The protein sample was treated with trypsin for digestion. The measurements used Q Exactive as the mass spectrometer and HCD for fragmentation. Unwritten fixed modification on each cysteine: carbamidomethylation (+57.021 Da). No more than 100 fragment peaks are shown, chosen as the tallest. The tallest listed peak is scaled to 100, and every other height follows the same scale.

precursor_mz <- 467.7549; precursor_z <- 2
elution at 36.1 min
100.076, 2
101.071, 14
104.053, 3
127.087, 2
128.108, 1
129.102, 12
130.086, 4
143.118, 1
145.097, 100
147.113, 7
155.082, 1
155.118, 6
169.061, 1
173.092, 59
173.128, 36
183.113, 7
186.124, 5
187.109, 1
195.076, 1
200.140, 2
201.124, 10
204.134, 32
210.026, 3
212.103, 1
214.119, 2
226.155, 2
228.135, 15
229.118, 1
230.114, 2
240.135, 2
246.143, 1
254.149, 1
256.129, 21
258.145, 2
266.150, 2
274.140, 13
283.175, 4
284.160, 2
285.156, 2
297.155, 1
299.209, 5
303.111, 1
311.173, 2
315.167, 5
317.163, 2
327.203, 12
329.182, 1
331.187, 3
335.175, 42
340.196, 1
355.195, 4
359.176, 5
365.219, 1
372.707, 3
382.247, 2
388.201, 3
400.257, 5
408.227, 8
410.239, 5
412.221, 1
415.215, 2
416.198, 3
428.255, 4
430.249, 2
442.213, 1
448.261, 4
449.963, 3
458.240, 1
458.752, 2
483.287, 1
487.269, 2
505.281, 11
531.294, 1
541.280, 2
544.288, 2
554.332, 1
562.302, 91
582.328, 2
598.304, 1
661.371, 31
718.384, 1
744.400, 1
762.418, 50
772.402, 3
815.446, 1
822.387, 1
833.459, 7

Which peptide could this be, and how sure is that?
1. TATVGGIMGK | very strong, 99%

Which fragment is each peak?
147.113 → y1
204.134 → y2
335.175 → y3
448.261 → y4
505.281 → y5
562.302 → y6
661.371 → y7
331.187 → y7^2
762.418 → y8
833.459 → y9
173.092 → b2
274.140 → b3
129.102 → y1-H2O
130.086 → y1-NH3
186.124 → y2-H2O
187.109 → y2-NH3
317.163 → y3-H2O
430.249 → y4-H2O
372.707 → y8-H2O^2
815.446 → y9-H2O
408.227 → y9-H2O^2
155.082 → b2-H2O
256.129 → b3-H2O
355.195 → b4-H2O
412.221 → b5-H2O
582.328 → b7-H2O
145.097 → a2
246.143 → a3
458.752 → prec-H2O^2
173.128 → int. TV-CO
183.113 → int. TV-H2O
201.124 → int. TV
214.119 → int. VGG
228.135 → int. GGI
240.135 → int. TVG-H2O
258.145 → int. TVG
315.167 → int. TVGG
327.203 → int. VGGI
329.182 → int. ATVG
359.176 → int. GGIM
104.053 → imm(M)